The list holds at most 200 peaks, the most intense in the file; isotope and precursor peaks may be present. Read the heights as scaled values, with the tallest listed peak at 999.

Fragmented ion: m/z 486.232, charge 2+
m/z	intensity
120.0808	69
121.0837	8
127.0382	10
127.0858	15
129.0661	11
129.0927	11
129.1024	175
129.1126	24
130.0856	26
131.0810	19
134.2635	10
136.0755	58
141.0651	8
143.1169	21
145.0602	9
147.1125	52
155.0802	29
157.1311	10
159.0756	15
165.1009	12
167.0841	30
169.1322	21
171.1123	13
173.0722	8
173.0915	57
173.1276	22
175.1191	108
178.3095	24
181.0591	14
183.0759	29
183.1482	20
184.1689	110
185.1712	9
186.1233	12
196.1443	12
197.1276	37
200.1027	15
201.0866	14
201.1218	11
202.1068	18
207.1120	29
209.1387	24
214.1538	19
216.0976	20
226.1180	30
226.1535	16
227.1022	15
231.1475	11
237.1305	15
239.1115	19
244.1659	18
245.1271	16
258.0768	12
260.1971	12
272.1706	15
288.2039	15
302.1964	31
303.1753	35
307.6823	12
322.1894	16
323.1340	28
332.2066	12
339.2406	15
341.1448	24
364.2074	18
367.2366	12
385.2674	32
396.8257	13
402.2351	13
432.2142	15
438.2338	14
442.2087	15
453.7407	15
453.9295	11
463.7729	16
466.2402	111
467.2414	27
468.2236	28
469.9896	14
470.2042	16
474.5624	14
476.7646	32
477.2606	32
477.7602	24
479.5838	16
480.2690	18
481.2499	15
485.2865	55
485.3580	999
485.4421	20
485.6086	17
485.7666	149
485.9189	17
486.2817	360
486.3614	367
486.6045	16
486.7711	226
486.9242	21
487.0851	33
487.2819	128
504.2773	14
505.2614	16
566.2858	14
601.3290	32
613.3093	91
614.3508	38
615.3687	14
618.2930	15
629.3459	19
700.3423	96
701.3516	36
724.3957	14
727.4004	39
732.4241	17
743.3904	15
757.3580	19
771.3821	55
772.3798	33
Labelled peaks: 175.1191 (y1), 303.1753 (y2), 466.2402 (y3), 613.3093 (y4), 700.3423 (y5), 771.3821 (y6), 201.0866 (b2), 183.0759 (b2-H2O), 341.1448 (b4-H2O), 173.0915 (a2), 120.0808 (imm F), 129.1126 (imm R), 136.0755 (imm Y), 121.0837 (imm F 13C), 467.2414 (y3 13C), 701.3516 (y5 13C), 772.3798 (y6 13C)
First choice: EAASFYQR (prob. 99%)
Formula: C43H62N12O14
Share of listed intensity explained: 17%
Bonds covered: 6 of 7
Protein: Transmembrane protein 33 (TMEM33, P57088)
Location: 50-57
Termini: one end was not made by the enzyme

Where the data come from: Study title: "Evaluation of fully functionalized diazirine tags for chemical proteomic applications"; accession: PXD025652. The material is from Homo sapiens. The digest was prepared with trypsin. Fragmentation was carried out by HCD, with Orbitrap Fusion Lumos as the instrument.